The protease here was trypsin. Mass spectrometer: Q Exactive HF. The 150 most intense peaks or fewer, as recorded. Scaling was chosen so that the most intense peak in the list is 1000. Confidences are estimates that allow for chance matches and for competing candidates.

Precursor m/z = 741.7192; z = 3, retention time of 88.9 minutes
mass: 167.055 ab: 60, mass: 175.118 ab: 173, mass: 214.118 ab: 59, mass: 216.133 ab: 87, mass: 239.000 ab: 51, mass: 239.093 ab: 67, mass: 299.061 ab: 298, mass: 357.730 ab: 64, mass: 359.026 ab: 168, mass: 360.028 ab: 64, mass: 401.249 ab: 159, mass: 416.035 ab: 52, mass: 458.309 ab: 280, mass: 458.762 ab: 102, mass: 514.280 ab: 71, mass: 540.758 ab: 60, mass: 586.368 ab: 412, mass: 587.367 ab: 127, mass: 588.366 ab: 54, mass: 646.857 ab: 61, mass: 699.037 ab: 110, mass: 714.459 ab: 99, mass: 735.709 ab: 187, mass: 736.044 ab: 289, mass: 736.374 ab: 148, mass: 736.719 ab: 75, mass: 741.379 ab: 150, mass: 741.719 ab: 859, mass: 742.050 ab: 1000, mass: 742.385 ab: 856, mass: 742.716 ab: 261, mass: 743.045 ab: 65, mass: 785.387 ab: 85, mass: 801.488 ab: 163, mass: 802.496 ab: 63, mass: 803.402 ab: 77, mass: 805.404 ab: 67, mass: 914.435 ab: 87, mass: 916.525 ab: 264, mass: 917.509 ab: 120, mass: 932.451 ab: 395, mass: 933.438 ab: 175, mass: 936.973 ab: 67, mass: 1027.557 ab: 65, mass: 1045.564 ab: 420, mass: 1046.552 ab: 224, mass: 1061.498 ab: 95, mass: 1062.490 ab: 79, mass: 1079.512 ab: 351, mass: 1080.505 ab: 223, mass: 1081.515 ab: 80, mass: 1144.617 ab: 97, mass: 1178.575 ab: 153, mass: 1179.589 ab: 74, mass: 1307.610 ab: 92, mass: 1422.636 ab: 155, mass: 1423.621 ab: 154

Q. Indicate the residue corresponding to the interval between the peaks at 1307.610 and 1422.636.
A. Gap of 115.026 observed, consistent with residue mass 115.027 for aspartate (D).

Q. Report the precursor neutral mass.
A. Subtract 1.00728 from the m/z and multiply the result by 3: 2222.136 Da.

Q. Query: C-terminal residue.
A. R (arginine).

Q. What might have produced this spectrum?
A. EGFVRDVEFVEDSKQGIIR
Estimated probability: 0.99
Other candidates: nothing close

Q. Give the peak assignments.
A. [(175.118, "y1"), (216.133, "internal SK"), (357.730, "y6++"), (401.249, "y7++"), (458.309, "y4"), (458.762, "y8++"), (514.280, "y9-H2O++"), (586.368, "y5"), (587.367, "y5 iso1"), (588.366, "y5 iso2"), (714.459, "y6"), (735.709, "precursor-H2O+++"), (736.044, "precursor-NH3+++"), (736.374, "precursor-NH3+++ iso1"), (741.719, "precursor+++"), (742.050, "precursor+++ iso1"), (742.385, "precursor+++ iso2"), (742.716, "precursor+++ iso3"), (785.387, "b7-H2O"), (801.488, "y7"), (802.496, "y7 iso1"), (803.402, "b7"), (914.435, "b8-H2O"), (916.525, "y8"), (932.451, "b8"), (936.973, "y16-NH3++"), (1027.557, "y9-H2O"), (1045.564, "y9"), (1061.498, "b9-H2O"), (1079.512, "b9"), (1144.617, "y10"), (1178.575, "b10"), (1179.589, "b10 iso1"), (1307.610, "b11"), (1422.636, "b12")]

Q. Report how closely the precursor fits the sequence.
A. That is an error of +1.2 ppm, since the calculated m/z is 741.7183.